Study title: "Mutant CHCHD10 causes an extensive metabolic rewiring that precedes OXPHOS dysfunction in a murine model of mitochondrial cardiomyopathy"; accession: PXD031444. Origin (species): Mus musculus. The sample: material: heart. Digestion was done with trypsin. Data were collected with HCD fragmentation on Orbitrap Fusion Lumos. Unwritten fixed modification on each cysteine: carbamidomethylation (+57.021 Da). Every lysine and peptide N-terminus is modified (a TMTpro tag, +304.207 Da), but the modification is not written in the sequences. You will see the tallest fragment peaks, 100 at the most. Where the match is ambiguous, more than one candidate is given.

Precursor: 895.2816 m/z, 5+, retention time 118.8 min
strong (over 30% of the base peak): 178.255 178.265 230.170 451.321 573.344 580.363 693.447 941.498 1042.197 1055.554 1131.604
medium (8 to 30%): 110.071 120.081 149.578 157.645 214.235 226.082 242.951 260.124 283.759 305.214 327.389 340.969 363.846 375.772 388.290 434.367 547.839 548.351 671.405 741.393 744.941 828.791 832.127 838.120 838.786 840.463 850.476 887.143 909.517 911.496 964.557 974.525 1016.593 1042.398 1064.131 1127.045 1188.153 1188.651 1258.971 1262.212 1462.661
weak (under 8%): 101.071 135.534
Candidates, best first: {"SASYKPVFVTEITDDLHFYVQDVETGTQLEK": "99%"}
Mods: only the fixed ones
Elemental formula: C185[13C]21H318N40[15N]6O63
Theoretical neutral mass: 4471.3620 Da
Backbone bonds with an ion: 15 of 30
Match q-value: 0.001
Protein's organism: Mus musculus
Residues whose order the peaks leave open: S1-K5, P6-V7, V9-E11, I12-T13, Q21-D22, V23-Q28
Peak labels: y2 580.363; y1 451.321; b5²⁺ 573.344; y3 693.447; b22³⁺ 1055.554; b19³⁺ 941.498; b15²⁺ 1131.604; b11²⁺ 909.517; b18³⁺ 887.143; b16²⁺+i 1188.651; b7²⁺ 671.405; H immonium 110.071; b17³⁺ 838.120; b8²⁺ 744.941; b20³⁺ 974.525; b16²⁺ 1188.153; intact tag 305.214; b13²⁺ 1016.593; int TGT 260.124; F immonium 120.081; Q immonium 101.071